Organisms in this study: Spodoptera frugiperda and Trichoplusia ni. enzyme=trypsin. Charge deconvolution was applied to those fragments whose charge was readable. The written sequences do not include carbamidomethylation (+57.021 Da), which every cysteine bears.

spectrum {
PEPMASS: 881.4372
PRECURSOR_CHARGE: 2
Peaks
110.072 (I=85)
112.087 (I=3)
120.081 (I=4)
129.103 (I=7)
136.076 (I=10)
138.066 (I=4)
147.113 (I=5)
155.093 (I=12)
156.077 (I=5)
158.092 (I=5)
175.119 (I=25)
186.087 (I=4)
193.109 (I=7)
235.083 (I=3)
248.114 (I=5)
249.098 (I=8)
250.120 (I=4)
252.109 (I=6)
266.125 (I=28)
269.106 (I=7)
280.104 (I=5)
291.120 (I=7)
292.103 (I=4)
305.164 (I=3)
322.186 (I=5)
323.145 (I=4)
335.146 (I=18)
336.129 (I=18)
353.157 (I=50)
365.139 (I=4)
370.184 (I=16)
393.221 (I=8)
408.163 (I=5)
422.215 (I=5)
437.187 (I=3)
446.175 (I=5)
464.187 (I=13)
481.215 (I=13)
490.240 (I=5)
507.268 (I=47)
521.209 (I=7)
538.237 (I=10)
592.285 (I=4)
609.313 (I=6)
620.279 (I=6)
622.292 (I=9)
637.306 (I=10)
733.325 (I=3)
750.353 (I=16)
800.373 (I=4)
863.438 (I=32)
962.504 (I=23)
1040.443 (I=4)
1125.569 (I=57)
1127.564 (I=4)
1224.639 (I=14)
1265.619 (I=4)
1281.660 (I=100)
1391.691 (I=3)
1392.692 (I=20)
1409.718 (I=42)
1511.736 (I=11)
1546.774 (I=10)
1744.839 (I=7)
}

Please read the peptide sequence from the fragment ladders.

Charge 2+ and m/z 881.4372 put the neutral mass of the precursor at 1760.860 Da.

y ions, from the C-terminus, starting at water plus a proton (19.018):
y1 175.119: +156.101 = R
y2 322.186: +147.067 = F
y3 393.221: +71.035 = A
y4 507.268: +114.047 = N
y5 622.292: +115.024 = D
y6 750.353: +128.061 = Q
y7 863.438: +113.085 = L/I
y8 962.504: +99.066 = V
y9 1125.569: +163.065 = Y
y10 1224.639: +99.070 = V
y11 1281.660: +57.021 = G
y12 1409.718: +128.058 = Q
y13 1546.774: +137.056 = H
Taking the last y ion from MH+ leaves 215.09 = a gap (could be N + T, or Q + S, in either order)

The b series is read from the N-terminus and starts from a proton (1.007):
b ion 353.157: +352.150 = a gap of unknown composition
b ion 481.215: +128.058 = Q
b ion 538.237: +57.022 = G
b ion 637.306: +99.069 = V
b ion 800.373: +163.067 = Y

So far the sequence reads {215.09}HQGVYVLQDNAFR, with masses in place of the unread parts. I and L are not distinguished.

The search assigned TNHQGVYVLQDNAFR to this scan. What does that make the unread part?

TN accounts for the 215.09 gap (calc. 215.091).
Whole peptide: calculated 1760.859 Da, measured 1760.860.

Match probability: 0.99
Assigned peaks:
- y11, 1281.660
- H immonium, 110.072
- y9, 1125.569
- b3, 353.157
- y4, 507.268
- y12, 1409.718
- y7, 863.438
- int HQ, 266.125
- y1, 175.119
- y8, 962.504
- y12-NH3, 1392.692
- b3-H2O, 335.146
- b3-NH3, 336.129
- y6, 750.353
- y10, 1224.639
- b4, 481.215
- b4-NH3, 464.187
- Y immonium, 136.076
- b6, 637.306
- y13, 1546.774
- b5, 538.237
- y5, 622.292
- y3, 393.221
- b5-NH3, 521.209
- b6-NH3, 620.279
- int NH, 252.109
- a6, 609.313
- int HQGV, 422.215
- y2, 322.186
- y4-NH3, 490.240
- y1-NH3, 158.092
- F immonium, 120.081
- int HQG, 323.145
- b7, 800.373
- int QG, 186.087
- y2-NH3, 305.164
- int NHQG, 437.187
- y6-NH3, 733.325
- R-NH3 immonium, 112.087